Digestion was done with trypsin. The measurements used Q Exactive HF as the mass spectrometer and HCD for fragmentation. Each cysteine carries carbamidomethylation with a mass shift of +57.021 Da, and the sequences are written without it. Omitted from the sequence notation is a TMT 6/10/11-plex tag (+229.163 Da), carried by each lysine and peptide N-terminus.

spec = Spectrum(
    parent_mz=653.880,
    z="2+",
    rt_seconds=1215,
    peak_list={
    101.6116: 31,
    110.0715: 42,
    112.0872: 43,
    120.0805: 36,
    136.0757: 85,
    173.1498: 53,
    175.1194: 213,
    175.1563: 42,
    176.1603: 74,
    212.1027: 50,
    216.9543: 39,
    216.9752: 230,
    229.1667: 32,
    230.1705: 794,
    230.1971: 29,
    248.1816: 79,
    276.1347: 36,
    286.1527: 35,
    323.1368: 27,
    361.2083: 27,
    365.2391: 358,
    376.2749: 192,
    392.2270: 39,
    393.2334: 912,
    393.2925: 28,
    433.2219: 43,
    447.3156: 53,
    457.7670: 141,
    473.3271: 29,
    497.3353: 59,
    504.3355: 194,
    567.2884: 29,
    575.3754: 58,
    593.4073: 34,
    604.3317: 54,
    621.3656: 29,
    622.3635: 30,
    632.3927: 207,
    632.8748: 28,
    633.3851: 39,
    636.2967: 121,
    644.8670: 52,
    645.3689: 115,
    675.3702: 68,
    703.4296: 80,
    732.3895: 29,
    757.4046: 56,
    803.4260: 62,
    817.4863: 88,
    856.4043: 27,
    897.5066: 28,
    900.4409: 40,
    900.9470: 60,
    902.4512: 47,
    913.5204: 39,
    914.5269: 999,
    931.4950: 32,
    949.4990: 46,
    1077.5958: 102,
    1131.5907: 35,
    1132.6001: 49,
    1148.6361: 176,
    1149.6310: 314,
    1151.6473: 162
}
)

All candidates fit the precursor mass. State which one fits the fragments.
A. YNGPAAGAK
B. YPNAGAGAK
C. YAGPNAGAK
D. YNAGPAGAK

YPNAGAGAK, option B. Matching b and y ions: 10 for A, 15 for B, 10 for C and 10 for D.

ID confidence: high
Fragment annotation: imm Y 136.0757; int PN 212.1027; whole tag 230.1705; a1 365.2391; y1 376.2749; b1 393.2334; y2 447.3156; y8++ 457.7670; y3 504.3355; y4 575.3754; b3 604.3317; y5 632.3927; precursor-H2O++ 644.8670; precursor-NH3++ 645.3689; b4 675.3702; y6 703.4296; b5 732.3895; b6 803.4260; y7 817.4863; y8-NH3 897.5066; y8 914.5269; b8 931.4950